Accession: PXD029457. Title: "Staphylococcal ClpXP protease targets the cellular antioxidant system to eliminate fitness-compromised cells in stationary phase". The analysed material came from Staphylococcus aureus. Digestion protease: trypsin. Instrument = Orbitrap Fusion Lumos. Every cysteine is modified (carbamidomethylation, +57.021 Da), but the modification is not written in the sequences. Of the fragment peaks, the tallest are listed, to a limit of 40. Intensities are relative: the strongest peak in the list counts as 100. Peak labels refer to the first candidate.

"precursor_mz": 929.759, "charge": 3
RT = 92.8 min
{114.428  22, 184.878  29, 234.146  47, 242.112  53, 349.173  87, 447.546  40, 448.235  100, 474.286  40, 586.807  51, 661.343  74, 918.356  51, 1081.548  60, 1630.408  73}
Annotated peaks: 234.146 = y2, 349.173 = y3, 448.235 = y4, 661.343 = y6, 242.112 = b3-H2O
Peptide call: ATSLFETDPSISNNDDSGQFNVVDSK
Estimated confidence: toss-up
Alternatives: -